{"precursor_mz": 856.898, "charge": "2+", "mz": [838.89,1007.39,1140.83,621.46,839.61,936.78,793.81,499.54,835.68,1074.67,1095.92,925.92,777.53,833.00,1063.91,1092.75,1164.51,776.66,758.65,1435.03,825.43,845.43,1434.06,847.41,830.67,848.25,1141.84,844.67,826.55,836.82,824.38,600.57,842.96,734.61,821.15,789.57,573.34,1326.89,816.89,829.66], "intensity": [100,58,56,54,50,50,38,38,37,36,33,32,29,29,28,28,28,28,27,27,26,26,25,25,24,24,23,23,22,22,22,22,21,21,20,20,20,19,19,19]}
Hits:
#1 DPSSGEGFTTIFNNAR	probable
Formula: C73H109N21O27 | Intensity explained: 32% | Bonds covered: 6 of 15 | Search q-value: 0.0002
Identified fragments:
573.34	b6
621.46	y5
734.61	y6
777.53	b8
835.68	y7
836.82	y7 isotope
936.78	y8
1074.67	b11-18
1092.75	b11
1140.83	y10
1141.84	y10 isotope
1326.89	y12

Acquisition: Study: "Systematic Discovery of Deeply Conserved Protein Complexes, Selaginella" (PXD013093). In terms of species, the sample is from Selaginella moellendorffii. Experimental condition: run type: fraction series; material: green tissue; extract: native protein extract, size exclusion chromatography; fraction: SEC fraction 04. For digestion, trypsin was used. Measured on Orbitrap Fusion Lumos. Fragment m/z values are accurate only to about 0.5.